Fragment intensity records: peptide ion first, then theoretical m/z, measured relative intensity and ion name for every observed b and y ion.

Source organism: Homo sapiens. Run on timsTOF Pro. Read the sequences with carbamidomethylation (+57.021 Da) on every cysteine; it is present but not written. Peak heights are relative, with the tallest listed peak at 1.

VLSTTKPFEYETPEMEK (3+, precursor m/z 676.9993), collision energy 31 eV
(407.196) 0.602 [y_3]; (633.291) 0.561 [y_5]; (700.308) 1.000 [y_11 2+]; (734.339) 0.612 [y_6];
(814.879) 0.714 [y_13 2+]; (874.503) 0.296 [b_8]; (908.919) 0.806 [y_15 2+]; (1003.546) 0.745 [b_9];
(1026.445) 0.623 [y_8]

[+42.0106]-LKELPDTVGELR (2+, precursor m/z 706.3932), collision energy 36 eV
(288.203) 1.000 [y_2]; (413.239) 0.803 [b_3]; (417.246) 0.172 [y_3]; (526.324) 0.582 [b_4];
(674.383) 0.762 [y_6]; (789.410) 0.492 [y_7]; (839.451) 0.484 [b_7]; (886.463) 0.828 [y_8];
(999.547) 0.590 [y_9]

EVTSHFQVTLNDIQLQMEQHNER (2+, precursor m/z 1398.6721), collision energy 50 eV
(554.257) 0.553 [b_5]; (683.322) 0.691 [y_5]; (701.325) 0.319 [b_6]; (928.452) 0.936 [b_8];
(943.405) 0.223 [y_7]; (1071.464) 0.979 [y_8]; (1371.654) 1.000 [b_12]

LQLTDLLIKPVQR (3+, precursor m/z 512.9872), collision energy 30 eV
(499.299) 0.952 [y_4]; (541.340) 0.768 [y_9 2+]; (568.358) 0.357 [b_10 2+]; (571.309) 0.375 [b_5];
(591.864) 0.768 [y_10 2+]; (627.394) 0.940 [y_5]; (648.406) 0.821 [y_11 2+]; (740.478) 1.000 [y_6];
(853.562) 0.428 [y_7]; (1081.673) 0.131 [y_9]; (1182.720) 0.458 [y_10]

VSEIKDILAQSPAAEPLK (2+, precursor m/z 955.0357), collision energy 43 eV
(357.250) 0.597 [y_3]; (672.356) 0.658 [b_6]; (725.419) 0.518 [y_7]; (785.440) 0.825 [b_7];
(812.451) 0.360 [y_8]; (898.524) 0.211 [b_8]; (1011.547) 1.000 [y_10]

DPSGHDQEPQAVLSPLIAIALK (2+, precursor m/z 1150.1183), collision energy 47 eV
(494.199) 0.796 [b_5]; (515.355) 0.444 [y_5]; (628.439) 0.602 [y_6]; (737.285) 0.907 [b_7];
(866.328) 0.778 [b_8]; (925.608) 0.407 [y_9]; (1038.692) 0.241 [y_10]; (1137.760) 0.843 [y_11];
(1162.476) 0.657 [b_11]; (1261.544) 0.509 [b_12]; (1433.909) 1.000 [y_14]; (1461.661) 0.528 [b_14]

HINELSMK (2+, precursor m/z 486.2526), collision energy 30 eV
(251.150) 0.744 [b_2]; (365.185) 1.000 [y_3]; (478.269) 0.493 [y_4]; (494.236) 0.561 [b_4];
(607.312) 0.662 [y_5]; (607.320) 0.556 [b_5]; (694.352) 0.329 [b_6]; (721.355) 0.473 [y_6];
(834.439) 0.372 [y_7]

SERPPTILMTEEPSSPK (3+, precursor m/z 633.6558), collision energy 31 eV
(470.236) 0.355 [b_4]; (644.325) 0.520 [y_6]; (668.336) 1.000 [b_6]; (763.892) 0.678 [y_14 2+];
(874.415) 0.408 [y_8]; (894.504) 0.526 [b_8]; (1005.456) 0.066 [y_9]

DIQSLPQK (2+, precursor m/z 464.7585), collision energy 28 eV
(372.224) 1.000 [y_3]; (444.209) 0.468 [b_4]; (485.308) 0.444 [y_4]; (572.340) 0.407 [y_5];
(700.399) 0.492 [y_6]; (813.483) 0.367 [y_7]

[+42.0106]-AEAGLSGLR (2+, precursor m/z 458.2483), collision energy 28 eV
(288.203) 0.884 [y_2]; (345.224) 0.851 [y_3]; (432.257) 1.000 [y_4]; (545.341) 0.942 [y_5];
(673.399) 0.893 [y_7]; (802.442) 0.628 [y_8]

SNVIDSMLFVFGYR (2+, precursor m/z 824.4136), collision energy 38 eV
(301.151) 0.391 [b_3]; (395.204) 0.141 [y_3]; (641.341) 0.587 [y_5]; (747.334) 0.674 [b_7];
(901.493) 0.609 [y_7]; (1032.534) 0.467 [y_8]; (1119.566) 1.000 [y_9]